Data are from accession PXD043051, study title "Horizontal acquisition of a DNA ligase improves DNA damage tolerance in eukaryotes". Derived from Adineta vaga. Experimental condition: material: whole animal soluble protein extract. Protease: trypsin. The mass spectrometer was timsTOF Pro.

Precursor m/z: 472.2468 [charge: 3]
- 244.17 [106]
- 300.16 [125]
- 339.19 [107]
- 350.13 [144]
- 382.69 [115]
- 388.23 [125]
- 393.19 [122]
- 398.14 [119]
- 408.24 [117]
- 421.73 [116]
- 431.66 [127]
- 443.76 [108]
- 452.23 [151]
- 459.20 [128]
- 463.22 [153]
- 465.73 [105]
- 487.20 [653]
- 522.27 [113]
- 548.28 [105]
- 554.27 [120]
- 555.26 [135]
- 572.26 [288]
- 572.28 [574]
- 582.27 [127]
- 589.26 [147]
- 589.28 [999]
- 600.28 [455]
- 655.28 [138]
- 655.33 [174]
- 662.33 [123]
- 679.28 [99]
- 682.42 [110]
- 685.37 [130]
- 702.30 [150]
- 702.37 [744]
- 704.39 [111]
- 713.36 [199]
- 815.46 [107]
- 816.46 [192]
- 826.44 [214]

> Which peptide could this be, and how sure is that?
HYGEIIIHNYR (firm)

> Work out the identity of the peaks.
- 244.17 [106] n/a
- 300.16 [125] n/a
- 339.19 [107] n/a
- 350.13 [144] YGE internal
- 382.69 [115] n/a
- 388.23 [125] n/a
- 393.19 [122] n/a
- 398.14 [119] n/a
- 408.24 [117] y6(2+)
- 421.73 [116] n/a
- 431.66 [127] n/a
- 443.76 [108] n/a
- 452.23 [151] y3
- 459.20 [128] a4
- 463.22 [153] YGEI internal
- 465.73 [105] n/a
- 487.20 [653] b4
- 522.27 [113] n/a
- 548.28 [105] n/a
- 554.27 [120] n/a
- 555.26 [135] n/a
- 572.26 [288] y4-NH3
- 572.28 [574] a5
- 582.27 [127] b5-H2O
- 589.26 [147] n/a
- 589.28 [999] y4
- 600.28 [455] b5
- 655.28 [138] n/a
- 655.33 [174] n/a
- 662.33 [123] n/a
- 679.28 [99] n/a
- 682.42 [110] n/a
- 685.37 [130] a6
- 702.30 [150] n/a
- 702.37 [744] y5
- 704.39 [111] n/a
- 713.36 [199] b6
- 815.46 [107] y6
- 816.46 [192] n/a
- 826.44 [214] b7

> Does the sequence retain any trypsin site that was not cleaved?
It has none.

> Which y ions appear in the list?
y3, y4, y5 and y6.

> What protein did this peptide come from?
Fibronectin type-III domain-containing protein (EDS130_LOCUS830, A0A813N089, Adineta ricciae), residues 1039 to 1049; the same sequence is also encoded elsewhere (other genes: 1).

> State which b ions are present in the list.
b4, b5, b6 and b7.